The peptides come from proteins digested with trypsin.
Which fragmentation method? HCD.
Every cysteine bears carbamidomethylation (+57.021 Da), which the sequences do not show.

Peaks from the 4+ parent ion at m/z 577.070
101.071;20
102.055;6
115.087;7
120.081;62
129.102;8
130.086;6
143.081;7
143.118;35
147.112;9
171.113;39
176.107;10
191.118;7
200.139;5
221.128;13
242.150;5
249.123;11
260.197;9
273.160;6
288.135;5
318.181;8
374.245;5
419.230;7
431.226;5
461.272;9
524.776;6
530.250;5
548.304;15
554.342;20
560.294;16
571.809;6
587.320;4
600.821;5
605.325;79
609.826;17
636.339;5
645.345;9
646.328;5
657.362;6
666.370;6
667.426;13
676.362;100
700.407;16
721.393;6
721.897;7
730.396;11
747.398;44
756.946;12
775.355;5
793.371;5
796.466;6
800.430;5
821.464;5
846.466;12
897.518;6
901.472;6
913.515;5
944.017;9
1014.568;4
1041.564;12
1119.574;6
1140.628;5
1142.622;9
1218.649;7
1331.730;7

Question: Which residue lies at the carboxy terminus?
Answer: Lysine, i.e. K.

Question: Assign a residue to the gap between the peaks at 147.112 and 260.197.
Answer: The difference is 113.085, which corresponds to leucine or isoleucine (L/I), residue mass 113.084.

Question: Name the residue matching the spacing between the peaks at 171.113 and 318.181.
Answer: It works out to 147.068, which fits phenylalanine (F) (residue mass 147.068).

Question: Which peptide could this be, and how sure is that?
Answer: VAFTGSTEIGRVIQVAAGSSNLK
Probability: 0.99

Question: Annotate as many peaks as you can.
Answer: 101.071 = imm(Q) | 102.055 = imm(E) | 115.087 = int. AA-CO | 120.081 = imm(F) | 129.102 = y1-H2O | 130.086 = y1-NH3 | 143.081 = int. AA | 143.118 = a2 | 147.112 = y1 | 171.113 = b2 | 221.128 = int. FT-CO | 242.150 = int. IQ | 249.123 = int. FT | 260.197 = y2 | 318.181 = b3 | 419.230 = b4 | 461.272 = y4 | 548.304 = y5 | 560.294 = b11++ | 600.821 = b12-H2O++ | 605.325 = y6 | 609.826 = b12++ | 657.362 = b13-H2O++ | 666.370 = b13++ | 676.362 = y7 | 700.407 = y14++ | 721.393 = b14-H2O++ | 721.897 = b14-H2O++ iso1 | 730.396 = b14++ | 747.398 = y8 | 756.946 = y15++ | 775.355 = b8-H2O | 793.371 = b8 | 821.464 = y16++ | 846.466 = y9 | 944.017 = y19++ | 1119.574 = b11 | 1218.649 = b12 | 1331.730 = b13